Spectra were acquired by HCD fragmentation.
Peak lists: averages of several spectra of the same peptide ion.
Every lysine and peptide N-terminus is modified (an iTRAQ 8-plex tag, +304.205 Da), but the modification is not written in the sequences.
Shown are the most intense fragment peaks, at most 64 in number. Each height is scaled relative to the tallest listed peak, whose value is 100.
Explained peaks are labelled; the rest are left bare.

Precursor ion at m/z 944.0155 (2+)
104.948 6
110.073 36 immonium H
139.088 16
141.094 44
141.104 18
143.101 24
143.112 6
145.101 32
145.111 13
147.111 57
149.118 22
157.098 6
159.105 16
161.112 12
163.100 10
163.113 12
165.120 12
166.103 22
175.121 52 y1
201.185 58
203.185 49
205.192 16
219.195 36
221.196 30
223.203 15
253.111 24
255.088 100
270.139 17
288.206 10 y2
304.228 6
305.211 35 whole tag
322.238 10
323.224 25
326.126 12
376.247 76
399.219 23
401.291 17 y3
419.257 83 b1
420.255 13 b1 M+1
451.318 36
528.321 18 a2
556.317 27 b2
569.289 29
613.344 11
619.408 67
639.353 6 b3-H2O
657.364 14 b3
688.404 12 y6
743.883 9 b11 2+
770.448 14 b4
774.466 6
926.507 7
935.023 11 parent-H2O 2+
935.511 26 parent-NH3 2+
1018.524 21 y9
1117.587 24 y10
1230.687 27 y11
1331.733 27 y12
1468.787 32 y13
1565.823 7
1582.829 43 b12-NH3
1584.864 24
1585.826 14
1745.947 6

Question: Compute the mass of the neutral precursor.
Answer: From (m/z − 1.00728) × 2 we get 1886.016 Da.

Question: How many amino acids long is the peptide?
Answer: Peptide length = 14 residues.

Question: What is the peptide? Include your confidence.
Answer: NHTIVSNESAEIIR (99%)